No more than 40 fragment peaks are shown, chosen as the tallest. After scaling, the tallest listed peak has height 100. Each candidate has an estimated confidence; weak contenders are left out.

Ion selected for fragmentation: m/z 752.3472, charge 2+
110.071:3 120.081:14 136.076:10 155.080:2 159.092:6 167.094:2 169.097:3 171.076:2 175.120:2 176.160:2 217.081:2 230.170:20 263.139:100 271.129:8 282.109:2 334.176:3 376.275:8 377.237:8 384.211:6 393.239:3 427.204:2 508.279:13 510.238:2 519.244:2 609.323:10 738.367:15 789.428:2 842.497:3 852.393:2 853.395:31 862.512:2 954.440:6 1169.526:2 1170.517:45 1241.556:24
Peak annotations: 263.14 y2; 1170.52 b8; 853.40 b5; 1241.56 b9; 230.17 whole tag; 738.37 b4; 120.08 imm F; 508.28 b2; 609.32 b3; 377.24 b1; 954.44 b6; 334.18 y3; 169.10 internal AP; 217.08 internal DT
Assignment: (tmt)-FMTEDTTDAPF, probability 99%
Elemental formula: C64[13C]4H99N12[15N]O23S; Theoretical neutral mass: 1502.6802 Da; Matched intensity: 80%; Backbone bonds with an ion: 8 of 10; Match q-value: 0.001; Peptide ends: one end was not made by the enzyme; Stretches of unproven order: T7-D8, P10-F11

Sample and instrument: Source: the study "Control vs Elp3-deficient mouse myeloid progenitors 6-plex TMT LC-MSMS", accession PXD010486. Sample from Mus musculus. Sample details: material: bone marrow myeloid progenitor cells (Lineage- Sca1- Kit+); genotypes mixed: control (Elp3 floxed) and Elp3-deficient (Elp3 floxed vav-iCre), 3 each. The protein sample was treated with trypsin for digestion. Measurements were performed with Q Exactive as the instrument.